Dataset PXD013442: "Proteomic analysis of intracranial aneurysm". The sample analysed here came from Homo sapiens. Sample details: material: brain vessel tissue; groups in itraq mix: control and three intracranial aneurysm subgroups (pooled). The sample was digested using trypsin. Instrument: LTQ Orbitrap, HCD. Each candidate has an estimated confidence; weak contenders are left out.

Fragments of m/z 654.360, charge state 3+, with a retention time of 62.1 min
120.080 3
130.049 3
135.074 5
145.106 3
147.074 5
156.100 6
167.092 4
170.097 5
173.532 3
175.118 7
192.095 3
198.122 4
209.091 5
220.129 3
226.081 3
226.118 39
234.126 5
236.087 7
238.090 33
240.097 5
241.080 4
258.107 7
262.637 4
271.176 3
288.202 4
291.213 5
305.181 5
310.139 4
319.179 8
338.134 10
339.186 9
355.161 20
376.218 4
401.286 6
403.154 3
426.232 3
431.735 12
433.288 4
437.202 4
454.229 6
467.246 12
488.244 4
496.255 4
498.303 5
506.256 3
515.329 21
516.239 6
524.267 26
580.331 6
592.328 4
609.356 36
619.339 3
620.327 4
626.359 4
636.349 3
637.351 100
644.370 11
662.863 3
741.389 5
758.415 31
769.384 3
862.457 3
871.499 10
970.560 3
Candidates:
* (+144.10)-H(+57.02)QGLPQEVLNENLLR 0.90
Elemental formula: C82[13C]3H141N26[15N]O26 | Backbone bonds with an ion: 13 of 14 | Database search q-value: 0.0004 | Organism: Bos taurus
Interpreted peaks: 170.097 -> b1^2+; 175.118 -> y1; 198.122 -> internal PQ-CO; 226.118 -> internal PQ; 234.126 -> b2^2+; 240.097 -> internal QE-H2O; 258.107 -> internal QE; 262.637 -> b3^2+; 271.176 -> y2-NH3; 288.202 -> y2; 319.179 -> b4^2+; 339.186 -> b1; 355.161 -> internal PQE; 401.286 -> y3; 431.735 -> b6^2+; 454.229 -> internal PQEV; 467.246 -> b2; 496.255 -> b7^2+; 498.303 -> y4-NH3; 506.256 -> b3-H2O; 515.329 -> y4; 524.267 -> b3; 609.356 -> a4; 619.339 -> b4-H2O; 620.327 -> b4-NH3; 626.359 -> y5-H2O; 637.351 -> b4; 644.370 -> y5; 662.863 -> y11^2+; 741.389 -> y6-NH3; 758.415 -> y6; 862.457 -> b6; 871.499 -> y7; 970.560 -> y8